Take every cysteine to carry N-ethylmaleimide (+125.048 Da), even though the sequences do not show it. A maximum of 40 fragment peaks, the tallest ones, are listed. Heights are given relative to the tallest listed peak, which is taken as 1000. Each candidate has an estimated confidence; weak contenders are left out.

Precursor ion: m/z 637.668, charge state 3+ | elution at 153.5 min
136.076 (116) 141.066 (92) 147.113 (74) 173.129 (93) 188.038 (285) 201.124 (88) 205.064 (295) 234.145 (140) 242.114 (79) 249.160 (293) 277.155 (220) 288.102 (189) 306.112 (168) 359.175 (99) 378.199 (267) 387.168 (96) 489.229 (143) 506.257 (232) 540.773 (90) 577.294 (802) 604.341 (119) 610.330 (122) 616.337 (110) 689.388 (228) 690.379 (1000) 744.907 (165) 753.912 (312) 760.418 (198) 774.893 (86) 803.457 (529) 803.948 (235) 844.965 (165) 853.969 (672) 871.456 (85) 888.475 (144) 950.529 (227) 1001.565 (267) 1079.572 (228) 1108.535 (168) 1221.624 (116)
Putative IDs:
1) GM[Oxidation]TVEGLKEFIIAQGSSK, probability 0.99
Chemical formula: C83H139N21O28S
Explained intensity: 75%
Taxon: Drosophila melanogaster
Residues the ladder does not order: G1-M2, G6-L7, G15-S16
Annotation:
136.076 (116)(?) 141.066 (92)(b2-64) 147.113 (74)(y1) 173.129 (93)(TV-28 internal) 188.038 (285)(?) 201.124 (88)(TV internal) 205.064 (295)(b2) 234.145 (140)(y2) 242.114 (79)(b3-64) 249.160 (293)(?) 277.155 (220)(?) 288.102 (189)(b3-18) 306.112 (168)(b3) 359.175 (99)(?) 378.199 (267)(y4) 387.168 (96)(b4-18) 489.229 (143)(y5-17) 506.257 (232)(y5) 540.773 (90)(?) 577.294 (802)(y6) 604.341 (119)(y11^2) 610.330 (122)(?) 616.337 (110)(precursor-64^3) 689.388 (228)(y13^2) 690.379 (1000)(y7) 744.907 (165)(y14-18^2) 753.912 (312)(y14^2) 760.418 (198)(?) 774.893 (86)(?) 803.457 (529)(y8) 803.948 (235)(?) 844.965 (165)(y16-18^2) 853.969 (672)(y16^2) 871.456 (85)(?) 888.475 (144)(?) 950.529 (227)(y9) 1001.565 (267)(?) 1079.572 (228)(y10) 1108.535 (168)(b10) 1221.624 (116)(b11)

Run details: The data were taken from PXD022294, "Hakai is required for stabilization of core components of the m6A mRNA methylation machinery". Sample organism: Drosophila melanogaster. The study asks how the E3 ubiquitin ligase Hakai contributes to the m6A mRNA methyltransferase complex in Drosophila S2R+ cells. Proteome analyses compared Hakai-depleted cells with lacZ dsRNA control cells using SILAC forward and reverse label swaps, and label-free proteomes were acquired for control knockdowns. Conditions of this sample: strain: S2R+; material: cells; genotype: control knockdown (lacZ dsRNA). Cleaved with trypsin. MS/MS on Q Exactive Plus, fragmentation by HCD.